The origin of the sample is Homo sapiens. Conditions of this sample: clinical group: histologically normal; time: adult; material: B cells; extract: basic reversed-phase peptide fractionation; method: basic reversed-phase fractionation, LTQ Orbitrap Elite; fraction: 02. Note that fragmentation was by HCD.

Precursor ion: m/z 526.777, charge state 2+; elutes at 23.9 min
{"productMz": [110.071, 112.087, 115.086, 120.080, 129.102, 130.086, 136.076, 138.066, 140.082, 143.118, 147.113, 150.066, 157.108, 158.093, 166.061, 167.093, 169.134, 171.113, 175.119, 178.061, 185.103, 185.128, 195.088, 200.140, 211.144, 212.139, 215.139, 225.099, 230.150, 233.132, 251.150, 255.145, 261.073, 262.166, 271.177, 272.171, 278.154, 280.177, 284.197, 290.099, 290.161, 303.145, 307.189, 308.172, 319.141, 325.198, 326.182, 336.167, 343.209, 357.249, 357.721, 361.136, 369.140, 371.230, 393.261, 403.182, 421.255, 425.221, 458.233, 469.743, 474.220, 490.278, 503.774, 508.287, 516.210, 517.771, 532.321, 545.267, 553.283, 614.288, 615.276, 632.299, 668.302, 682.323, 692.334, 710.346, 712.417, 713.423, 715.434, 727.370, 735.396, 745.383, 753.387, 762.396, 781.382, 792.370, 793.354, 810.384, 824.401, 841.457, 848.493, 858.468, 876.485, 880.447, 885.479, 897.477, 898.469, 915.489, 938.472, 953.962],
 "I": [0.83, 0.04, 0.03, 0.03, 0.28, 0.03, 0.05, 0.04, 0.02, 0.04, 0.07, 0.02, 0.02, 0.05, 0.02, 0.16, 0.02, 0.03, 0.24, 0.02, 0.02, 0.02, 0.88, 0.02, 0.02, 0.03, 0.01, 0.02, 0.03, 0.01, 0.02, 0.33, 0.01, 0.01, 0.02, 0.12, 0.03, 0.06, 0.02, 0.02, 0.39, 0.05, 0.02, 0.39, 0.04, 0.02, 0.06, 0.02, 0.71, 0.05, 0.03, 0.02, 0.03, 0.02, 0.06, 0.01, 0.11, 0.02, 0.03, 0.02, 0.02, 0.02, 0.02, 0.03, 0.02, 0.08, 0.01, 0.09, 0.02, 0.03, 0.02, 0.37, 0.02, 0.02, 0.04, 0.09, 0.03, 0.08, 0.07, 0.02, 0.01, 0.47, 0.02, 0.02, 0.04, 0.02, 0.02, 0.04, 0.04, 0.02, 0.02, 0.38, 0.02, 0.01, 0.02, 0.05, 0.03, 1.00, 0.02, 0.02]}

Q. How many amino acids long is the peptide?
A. Residues: 10.

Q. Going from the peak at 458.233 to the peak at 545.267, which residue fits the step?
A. Gap of 87.034 observed, consistent with residue mass 87.032 for serine (S).

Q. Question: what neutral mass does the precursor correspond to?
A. Evaluating 2 × (m/z − 1.00728) gives 1051.539 Da.

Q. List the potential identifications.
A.
1. HGLLSSDAPR (0.99)

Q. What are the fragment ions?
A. 110.071 imm. H; 112.087 imm. R-NH3; 143.118 internal GL-CO; 157.108 y1-H2O+; 158.093 y1-NH3+; 167.093 a2+; 171.113 internal GL; 175.119 y1+; 195.088 b2+; 255.145 y2-NH3+; 272.171 y2+; 280.177 a3+; 284.197 internal GLL; 290.099 internal SSD; 290.161 b3-H2O+; 308.172 b3+; 325.198 y3-H2O+; 326.182 y3-NH3+; 343.209 y3+; 361.136 internal SSDA; 371.230 internal GLLS; 393.261 a4+; 403.182 internal LSSD; 421.255 b4+; 458.233 y4+; 490.278 b5-H2O+; 508.287 b5+; 517.771 prec-H2O++; 545.267 y5+; 614.288 y6-H2O+; 615.276 y6-NH3+; 632.299 y6+; 692.334 b7-H2O+; 710.346 b7+; 727.370 y7-H2O+; 745.383 y7+; 753.387 a8+; 781.382 b8+; 858.468 y8+; 897.477 y9-H2O+; 898.469 y9-NH3+; 915.489 y9+